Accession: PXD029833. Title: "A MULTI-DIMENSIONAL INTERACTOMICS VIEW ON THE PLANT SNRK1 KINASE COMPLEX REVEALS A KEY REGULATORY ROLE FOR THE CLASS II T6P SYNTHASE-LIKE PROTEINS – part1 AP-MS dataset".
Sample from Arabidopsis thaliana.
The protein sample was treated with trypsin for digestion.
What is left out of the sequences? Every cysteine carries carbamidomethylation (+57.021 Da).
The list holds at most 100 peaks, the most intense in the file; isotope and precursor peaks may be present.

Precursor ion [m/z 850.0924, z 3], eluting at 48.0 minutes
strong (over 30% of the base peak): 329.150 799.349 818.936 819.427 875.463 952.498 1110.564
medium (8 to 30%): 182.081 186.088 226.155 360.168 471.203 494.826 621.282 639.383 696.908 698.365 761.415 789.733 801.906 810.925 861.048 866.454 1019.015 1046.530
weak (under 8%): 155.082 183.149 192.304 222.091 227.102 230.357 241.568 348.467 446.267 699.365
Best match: KPETEIKPLQLDEDLPGMGQFY
Confidence: 0.90
PTMs: none
Elemental formula: C115H178N26O37S
Calculated mass: 2547.2567 Da
Error: -0.5 ppm
Backbone bonds with an ion: 10 of 21
Measured neutral mass: 2547.255 Da
Peptide ends: one end was not made by the enzyme
Marked peaks:
internal PG 155.082
y1 182.081
internal GQ 186.088
b2 226.155
internal PE 227.102
y2 329.150
internal PGMGQ 471.203
b11++ 639.383
b6 698.365
b6 M+1 699.365
b13++ 761.415
y7 799.349
b14++ 818.936
b15-H2O++ 866.454
b15++ 875.463
b17++ 952.498
b19++ 1046.530
b20++ 1110.564